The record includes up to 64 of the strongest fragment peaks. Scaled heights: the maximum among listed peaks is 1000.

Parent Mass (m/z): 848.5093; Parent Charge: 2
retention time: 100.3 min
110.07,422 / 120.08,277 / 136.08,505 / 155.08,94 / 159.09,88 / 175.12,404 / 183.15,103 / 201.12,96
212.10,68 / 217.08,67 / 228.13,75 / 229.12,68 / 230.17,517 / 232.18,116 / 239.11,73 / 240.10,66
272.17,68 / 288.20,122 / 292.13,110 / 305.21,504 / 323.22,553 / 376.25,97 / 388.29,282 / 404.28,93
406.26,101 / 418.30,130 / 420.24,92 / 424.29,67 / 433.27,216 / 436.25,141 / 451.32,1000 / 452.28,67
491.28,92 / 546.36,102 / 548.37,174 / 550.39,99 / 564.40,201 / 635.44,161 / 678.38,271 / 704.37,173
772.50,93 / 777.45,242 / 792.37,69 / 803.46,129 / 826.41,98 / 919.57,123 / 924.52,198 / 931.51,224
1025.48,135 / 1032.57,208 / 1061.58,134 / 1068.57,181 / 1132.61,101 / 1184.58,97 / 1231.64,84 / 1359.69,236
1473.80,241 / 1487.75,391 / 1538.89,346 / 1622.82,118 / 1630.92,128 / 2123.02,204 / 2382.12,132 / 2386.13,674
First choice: (tmtpro)-MLEVFHAIK(tmtpro)
Match probability: 0.99
Chemical formula: C67[13C]14H132N14[15N]4O18S
Theoretical neutral mass: 1695.0039 Da
Mass error: +0.1 ppm
Bond coverage: 7 of 8
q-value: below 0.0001
From protein: Coatomer subunit beta (Copb1, Q9JIF7)
Taxon: Mus musculus
Neutral mass: 1695.004 Da
Order not shown by the fragments: L2-E3
Fragment ions:
110.07,422 Imm-H / 120.08,277 Imm-F / 136.08,505 ? / 155.08,94 ? / 159.09,88 ? / 175.12,404 ? / 183.15,103 ? / 201.12,96 ?
212.10,68 ? / 217.08,67 ? / 228.13,75 ? / 229.12,68 ? / 230.17,517 ? / 232.18,116 ? / 239.11,73 ? / 240.10,66 ?
272.17,68 ? / 288.20,122 ? / 292.13,110 ? / 305.21,504 intact tag / 323.22,553 ? / 376.25,97 ? / 388.29,282 ? / 404.28,93 ?
406.26,101 ? / 418.30,130 ? / 420.24,92 ? / 424.29,67 ? / 433.27,216 ? / 436.25,141 b1 / 451.32,1000 y1 / 452.28,67 ?
491.28,92 ? / 546.36,102 ? / 548.37,174 ? / 550.39,99 ? / 564.40,201 y2 / 635.44,161 y3 / 678.38,271 b3 / 704.37,173 ?
772.50,93 y4 / 777.45,242 b4 / 792.37,69 ? / 803.46,129 ? / 826.41,98 ? / 919.57,123 y5 / 924.52,198 b5 / 931.51,224 ?
1025.48,135 ? / 1032.57,208 ? / 1061.58,134 b6 / 1068.57,181 ? / 1132.61,101 b7 / 1184.58,97 ? / 1231.64,84 ? / 1359.69,236 ?
1473.80,241 ? / 1487.75,391 ? / 1538.89,346 ? / 1622.82,118 ? / 1630.92,128 ? / 2123.02,204 ? / 2382.12,132 ? / 2386.13,674 ?

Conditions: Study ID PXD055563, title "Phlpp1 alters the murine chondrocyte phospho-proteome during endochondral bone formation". The material is from Mus musculus. The proteins underwent trypsin digestion. The measurements were made on Orbitrap Fusion Lumos.